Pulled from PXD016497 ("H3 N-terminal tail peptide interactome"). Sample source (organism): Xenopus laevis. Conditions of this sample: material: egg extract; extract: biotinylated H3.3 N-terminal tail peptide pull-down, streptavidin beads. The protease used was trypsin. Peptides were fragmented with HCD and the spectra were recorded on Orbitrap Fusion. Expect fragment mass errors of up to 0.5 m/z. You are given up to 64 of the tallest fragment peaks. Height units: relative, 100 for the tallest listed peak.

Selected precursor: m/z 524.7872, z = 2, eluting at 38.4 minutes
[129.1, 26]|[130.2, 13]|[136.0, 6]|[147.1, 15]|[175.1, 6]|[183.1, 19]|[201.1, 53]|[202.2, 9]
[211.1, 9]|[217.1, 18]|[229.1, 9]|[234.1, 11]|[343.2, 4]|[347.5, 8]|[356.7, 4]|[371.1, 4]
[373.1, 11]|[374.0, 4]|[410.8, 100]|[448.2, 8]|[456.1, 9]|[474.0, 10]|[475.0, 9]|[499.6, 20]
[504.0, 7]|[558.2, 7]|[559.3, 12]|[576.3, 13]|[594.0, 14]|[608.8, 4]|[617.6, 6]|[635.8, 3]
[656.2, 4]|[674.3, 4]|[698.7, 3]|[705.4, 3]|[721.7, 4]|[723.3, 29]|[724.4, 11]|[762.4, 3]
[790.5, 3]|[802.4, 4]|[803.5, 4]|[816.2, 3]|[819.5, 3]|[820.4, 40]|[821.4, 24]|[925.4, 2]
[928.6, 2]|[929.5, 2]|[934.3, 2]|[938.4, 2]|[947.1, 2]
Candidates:
1) EVPFQTLSK (very strong, 99%)
Modified residues: none
Theoretical neutral mass: 1047.5601 Da
Matched intensity: 65%
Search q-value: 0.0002
Fragment annotation:
[129.1, 26] [y1-H2O]|[130.2, 13] [none]|[136.0, 6] [none]|[147.1, 15] [y1]|[175.1, 6] [none]|[183.1, 19] [none]|[201.1, 53] [a2]|[202.2, 9] [none]
[211.1, 9] [b2-H2O]|[217.1, 18] [y2-NH3]|[229.1, 9] [b2]|[234.1, 11] [y2]|[343.2, 4] [none]|[347.5, 8] [none]|[356.7, 4] [none]|[371.1, 4] [none]
[373.1, 11] [none]|[374.0, 4] [none]|[410.8, 100] [y7 2+]|[448.2, 8] [y4]|[456.1, 9] [none]|[474.0, 10] [none]|[475.0, 9] [none]|[499.6, 20] [none]
[504.0, 7] [none]|[558.2, 7] [none]|[559.3, 12] [y5-NH3]|[576.3, 13] [y5]|[594.0, 14] [none]|[608.8, 4] [none]|[617.6, 6] [none]|[635.8, 3] [none]
[656.2, 4] [none]|[674.3, 4] [a6]|[698.7, 3] [none]|[705.4, 3] [y6-H2O]|[721.7, 4] [none]|[723.3, 29] [y6]|[724.4, 11] [y6 iso1]|[762.4, 3] [none]
[790.5, 3] [none]|[802.4, 4] [y7-H2O]|[803.5, 4] [y7-NH3]|[816.2, 3] [none]|[819.5, 3] [none]|[820.4, 40] [y7]|[821.4, 24] [y7 iso1]|[925.4, 2] [none]
[928.6, 2] [none]|[929.5, 2] [none]|[934.3, 2] [none]|[938.4, 2] [none]|[947.1, 2] [none]